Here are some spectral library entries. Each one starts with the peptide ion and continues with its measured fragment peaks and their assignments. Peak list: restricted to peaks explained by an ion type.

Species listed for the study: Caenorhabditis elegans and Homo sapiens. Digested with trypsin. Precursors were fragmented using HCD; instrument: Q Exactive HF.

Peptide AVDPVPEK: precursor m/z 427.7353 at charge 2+
(70.0658, 9) "immonium P"
(72.0815, 42) "immonium V"
(84.0451, 4) "immonium E-H2O"
(84.0815, 5) "immonium K-NH3"
(88.0399, 6) "immonium D"
(102.0557, 4) "immonium E"
(129.1025, 6) "y1-H2O"
(130.0868, 4) "y1-NH3"
(143.1180, 100) "a2"
(147.1128, 14) "y1"
(169.1338, 7) "internal PV-CO"
(171.1128, 34) "b2"
(185.0925, 4) "internal DP-CO"
(197.1293, 4) "internal PV"
(199.1084, 4) "internal PE-CO"
(213.0874, 6) "internal DP"
(215.1024, 4) "internal VD"
(227.1027, 12) "internal PE"
(276.1565, 4) "y2"
(285.1686, 5) "y5^2+"
(286.1404, 5) "b3"
(312.1556, 3) "internal VDP"
(355.1962, 4) "y3-H2O"
(373.2080, 91) "y3"
(472.2704, 3) "y4"
(561.3011, 9) "b6-H2O"
(569.3311, 17) "y5"
(684.3527, 6) "y6"
How sure: 99%